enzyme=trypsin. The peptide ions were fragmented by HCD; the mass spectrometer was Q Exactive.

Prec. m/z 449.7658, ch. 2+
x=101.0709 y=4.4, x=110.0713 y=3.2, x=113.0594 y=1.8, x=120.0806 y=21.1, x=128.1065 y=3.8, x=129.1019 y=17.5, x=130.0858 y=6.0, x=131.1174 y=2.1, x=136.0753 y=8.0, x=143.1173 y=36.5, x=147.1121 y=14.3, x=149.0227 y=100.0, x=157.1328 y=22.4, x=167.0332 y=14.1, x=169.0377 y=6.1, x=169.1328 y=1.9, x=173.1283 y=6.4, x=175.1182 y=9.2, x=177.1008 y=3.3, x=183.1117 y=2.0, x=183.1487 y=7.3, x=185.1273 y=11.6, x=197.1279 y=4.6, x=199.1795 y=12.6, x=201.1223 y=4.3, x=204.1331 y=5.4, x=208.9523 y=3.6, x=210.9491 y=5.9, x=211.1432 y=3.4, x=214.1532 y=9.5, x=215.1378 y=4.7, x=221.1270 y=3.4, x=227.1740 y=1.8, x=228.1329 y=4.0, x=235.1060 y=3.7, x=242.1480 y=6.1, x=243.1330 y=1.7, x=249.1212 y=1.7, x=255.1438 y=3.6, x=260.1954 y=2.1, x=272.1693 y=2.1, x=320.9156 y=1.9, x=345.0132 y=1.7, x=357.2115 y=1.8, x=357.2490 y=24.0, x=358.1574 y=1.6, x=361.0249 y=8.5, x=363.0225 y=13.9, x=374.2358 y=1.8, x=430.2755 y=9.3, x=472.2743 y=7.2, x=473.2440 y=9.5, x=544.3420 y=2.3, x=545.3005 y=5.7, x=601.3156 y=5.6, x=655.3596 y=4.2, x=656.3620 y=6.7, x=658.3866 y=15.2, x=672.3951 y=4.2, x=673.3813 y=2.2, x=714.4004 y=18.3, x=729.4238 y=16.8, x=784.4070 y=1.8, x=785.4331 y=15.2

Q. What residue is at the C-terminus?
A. K, that is, lysine.

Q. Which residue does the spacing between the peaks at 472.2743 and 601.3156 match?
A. Spacing 129.0413 -> glutamate (E), residue mass 129.0426.

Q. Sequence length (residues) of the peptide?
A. Its length is 8 residues.

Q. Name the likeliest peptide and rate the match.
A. {"LAIEDPIK": "99%"}

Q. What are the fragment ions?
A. 129.1019 is y1-H2O, 130.0858 is y1-NH3, 147.1121 is y1, 157.1328 is a2, 185.1273 is b2, 260.1954 is y2, 357.2490 is y3, 358.1574 is int. IED, 472.2743 is y4, 601.3156 is y5, 714.4004 is y6, 785.4331 is y7

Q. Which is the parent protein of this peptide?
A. Formin-H (forH, Q54N00, Dictyostelium discoideum), residues 53 to 60.

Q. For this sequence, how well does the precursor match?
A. m/z (calc) = 449.7658; error = -0.1 ppm.

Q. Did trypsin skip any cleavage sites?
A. None present.

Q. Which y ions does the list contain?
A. y1, y2, y3, y4, y5, y6 and y7.